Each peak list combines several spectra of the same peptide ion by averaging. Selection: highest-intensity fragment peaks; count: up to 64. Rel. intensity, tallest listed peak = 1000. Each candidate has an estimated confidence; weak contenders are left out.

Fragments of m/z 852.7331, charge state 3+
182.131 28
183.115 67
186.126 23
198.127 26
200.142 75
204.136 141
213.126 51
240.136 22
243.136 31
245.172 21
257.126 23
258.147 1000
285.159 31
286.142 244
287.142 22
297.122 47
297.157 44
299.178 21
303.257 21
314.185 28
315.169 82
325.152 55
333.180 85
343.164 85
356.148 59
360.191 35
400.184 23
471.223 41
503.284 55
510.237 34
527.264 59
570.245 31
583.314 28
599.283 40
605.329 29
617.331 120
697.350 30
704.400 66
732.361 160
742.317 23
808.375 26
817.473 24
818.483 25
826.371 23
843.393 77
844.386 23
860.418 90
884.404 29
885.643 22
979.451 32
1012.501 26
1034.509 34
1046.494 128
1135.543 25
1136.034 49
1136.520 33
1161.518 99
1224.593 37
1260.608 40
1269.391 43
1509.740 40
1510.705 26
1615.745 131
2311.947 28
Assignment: DLGQQGGVK(+58.01)PEEVDWQDNGLEGK (almost certain)
Modifications: carboxymethylation on K9 | Molecular formula: C108H166N30O42 | Monoisotopic mass: 2555.1776 Da | Explained intensity: 70% | Bond coverage: 12 of 22 | Protein: Respiratory nitrate reductase 1 alpha chain (narG, P09152) | Position in protein: 743-765 | Protein's organism: Escherichia coli
Interpreted peaks:
182.131 28 [?]
183.115 67 [?]
186.126 23 [y(2)-H2O]
198.127 26 [?]
200.142 75 [?]
204.136 141 [y(2)]
213.126 51 [?]
240.136 22 [?]
243.136 31 [y(5)-H2O^2]
245.172 21 [?]
257.126 23 [int. QQ]
258.147 1000 [a(3)]
285.159 31 [int. NGL]
286.142 244 [b(3)]
287.142 22 [b(3) iso1]
297.122 47 [?]
297.157 44 [?]
299.178 21 [int. LGQ]
303.257 21 [?]
314.185 28 [?]
315.169 82 [y(3)-H2O]
325.152 55 [?]
333.180 85 [y(3)]
343.164 85 [?]
356.148 59 [int. PEE]
360.191 35 [?]
400.184 23 [int. DNGL]
471.223 41 [?]
503.284 55 [y(5)]
510.237 34 [?]
527.264 59 [?]
570.245 31 [int. PEEVD]
583.314 28 [?]
599.283 40 [b(6)]
605.329 29 [?]
617.331 120 [y(6)]
697.350 30 [?]
704.400 66 [?]
732.361 160 [y(7)]
742.317 23 [?]
808.375 26 [y(14)^2]
817.473 24 [?]
818.483 25 [?]
826.371 23 [?]
843.393 77 [y(8)-NH3]
844.386 23 [y(8)-NH3 iso1]
860.418 90 [y(8)]
884.404 29 [?]
885.643 22 [?]
979.451 32 [y(17)^2]
1012.501 26 [?]
1034.509 34 [?]
1046.494 128 [y(9)]
1135.543 25 [?]
1136.034 49 [y(20)^2]
1136.520 33 [y(20)^2 iso1]
1161.518 99 [y(10)]
1224.593 37 [?]
1260.608 40 [y(11)]
1269.391 43 [?]
1509.740 40 [?]
1510.705 26 [b(14)]
1615.745 131 [y(14)]
2311.947 28 [?]

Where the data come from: The sample derives from Escherichia coli. Dissociation method: HCD.